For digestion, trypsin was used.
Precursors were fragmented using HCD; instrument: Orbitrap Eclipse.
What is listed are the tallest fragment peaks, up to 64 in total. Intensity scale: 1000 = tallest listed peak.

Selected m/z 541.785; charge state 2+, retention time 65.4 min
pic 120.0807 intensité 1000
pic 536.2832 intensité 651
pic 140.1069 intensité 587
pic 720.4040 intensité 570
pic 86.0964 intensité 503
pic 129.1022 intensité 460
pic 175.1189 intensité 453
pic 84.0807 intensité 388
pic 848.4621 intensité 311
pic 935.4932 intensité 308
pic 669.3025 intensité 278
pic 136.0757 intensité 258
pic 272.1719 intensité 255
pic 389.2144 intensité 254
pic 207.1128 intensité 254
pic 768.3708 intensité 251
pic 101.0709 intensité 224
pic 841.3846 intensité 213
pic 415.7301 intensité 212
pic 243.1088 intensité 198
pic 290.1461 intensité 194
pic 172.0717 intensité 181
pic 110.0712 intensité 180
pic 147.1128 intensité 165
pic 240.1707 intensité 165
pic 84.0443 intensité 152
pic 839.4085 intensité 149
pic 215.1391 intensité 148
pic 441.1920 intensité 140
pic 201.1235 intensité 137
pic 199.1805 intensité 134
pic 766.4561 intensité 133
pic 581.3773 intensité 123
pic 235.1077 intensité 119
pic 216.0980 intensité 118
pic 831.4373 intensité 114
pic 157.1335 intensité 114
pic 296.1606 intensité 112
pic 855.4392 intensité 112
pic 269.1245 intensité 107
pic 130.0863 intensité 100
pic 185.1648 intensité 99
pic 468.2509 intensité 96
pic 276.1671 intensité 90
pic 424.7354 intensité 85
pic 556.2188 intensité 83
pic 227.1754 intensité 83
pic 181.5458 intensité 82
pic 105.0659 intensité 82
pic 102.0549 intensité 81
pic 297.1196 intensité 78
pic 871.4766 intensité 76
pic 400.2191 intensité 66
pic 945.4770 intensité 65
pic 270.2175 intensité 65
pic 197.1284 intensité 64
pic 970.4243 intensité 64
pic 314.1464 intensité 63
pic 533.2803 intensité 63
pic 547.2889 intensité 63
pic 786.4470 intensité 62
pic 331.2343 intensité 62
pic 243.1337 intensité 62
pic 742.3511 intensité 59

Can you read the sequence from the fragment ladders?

A precursor at m/z 541.785 with charge 2+ means a neutral mass of 1081.555 Da.

Starting from water plus a proton (19.018), the y series reads from the C-terminus:
y1 175.1189: +156.1011 = R
y2 290.1461: +115.0272 = D
y3 389.2144: +99.0683 = V
y4 536.2832: +147.0688 = F
y? 720.4040: +184.1208 = a gap that fits A + L/I (order open)
y? 848.4621: +128.0581 = Q
y? 935.4932: +87.0311 = S
End of the y ladder to MH+: 147.07 = F

The b series goes from the N-terminus, and its starting value is a proton (1.007):
b2 235.1077: +234.1004 = a gap that fits A + Y, or F + S, or H + P (order open)
b? 547.2889: +312.1812 = a gap (residues unknown)

Together the steps give FSQ[184.1208 Da]FVDR, with each open stretch written as its mass.

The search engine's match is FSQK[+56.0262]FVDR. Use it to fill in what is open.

184.1208 Da is K[+56.0262], whose residues add up to 184.121.
Calculated mass 1081.556 Da; observed 1081.555 Da.

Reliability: strong
Peak annotations: 84.0443 [imm Q-NH3] | 101.0709 [imm Q] | 120.0807 [imm F] | 175.1189 [y1] | 207.1128 [a2] | 235.1077 [b2] | 290.1461 [y2] | 389.2144 [y3] | 400.2191 [int(SQK[+56.0262])] | 415.7301 [y6-H2O^2+] | 424.7354 [y6^2+] | 468.2509 [y7^2+] | 536.2832 [y4] | 547.2889 [b4] | 720.4040 [y5] | 831.4373 [y6-NH3] | 848.4621 [y6] | 935.4932 [y7]